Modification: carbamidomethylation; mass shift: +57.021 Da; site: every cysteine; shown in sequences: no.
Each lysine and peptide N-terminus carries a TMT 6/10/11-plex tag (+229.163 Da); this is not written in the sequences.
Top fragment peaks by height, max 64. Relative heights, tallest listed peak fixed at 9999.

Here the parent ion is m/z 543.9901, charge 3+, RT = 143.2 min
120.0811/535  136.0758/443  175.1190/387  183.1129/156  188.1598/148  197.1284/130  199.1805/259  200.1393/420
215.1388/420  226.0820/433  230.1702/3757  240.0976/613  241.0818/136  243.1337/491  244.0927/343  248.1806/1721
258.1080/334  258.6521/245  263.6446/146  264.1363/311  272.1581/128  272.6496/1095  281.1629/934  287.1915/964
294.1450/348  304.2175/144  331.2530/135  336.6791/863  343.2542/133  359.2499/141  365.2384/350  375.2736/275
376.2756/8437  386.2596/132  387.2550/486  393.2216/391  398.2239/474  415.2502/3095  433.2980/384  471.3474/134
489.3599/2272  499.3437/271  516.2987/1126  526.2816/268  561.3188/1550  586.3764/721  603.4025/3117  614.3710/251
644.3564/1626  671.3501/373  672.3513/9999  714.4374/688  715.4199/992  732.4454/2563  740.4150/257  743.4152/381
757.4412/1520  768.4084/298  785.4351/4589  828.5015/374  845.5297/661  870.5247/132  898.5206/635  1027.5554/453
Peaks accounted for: 376.2756 y(1) +K; 489.3599 y(2) +I; 603.4025 y(3) +N; 732.4454 y(4) +E; 845.5297 y(5) +L; 287.1915 b(1) +G; 415.2502 b(2) +Q; 672.3513 b(4) +EQ; 785.4351 b(5) +L; 898.5206 b(6) +L; 1027.5554 b(7) +E; 359.2499 y(1)-NH3; 471.3474 y(2)-H2O; 586.3764 y(3)-NH3; 714.4374 y(4)-H2O; 715.4199 y(4)-NH3; 828.5015 y(5)-NH3; 398.2239 b(2)-NH3; 526.2816 b(3)-H2O; 768.4084 b(5)-NH3; 387.2550 a(2); 516.2987 a(3); 644.3564 a(4); 757.4412 a(5); 870.5247 a(6); 215.1388 int LE-CO; 226.0820 int EN-H2O; 240.0976 int QE-H2O; 243.1337 int LE; 244.0927 int EN; 258.1080 int QE; 230.1702 whole tag
Best match: GQEQLLENIK (near certain)
PTMs: only the fixed ones; Formula: C66[13C]8H126N16[15N]2O22; Monoisotopic mass: 1628.9503 Da; Error: -1.1 ppm; Matched intensity: 80%; Bonds covered: 8 of 9; Measured neutral mass: 1628.948 Da; Order not fixed by the main ion series: E3-Q4

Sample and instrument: Origin (species): Homo sapiens. The sample: material: lung tissue; clinical group: never-smoker lung adenocarcinoma without EGFR or ALK alteration; extract: tryptic peptides, high-pH reversed-phase fraction, global proteome; fraction: 12. Digestion enzyme: trypsin. Instrument: Q Exactive (fragmentation by HCD).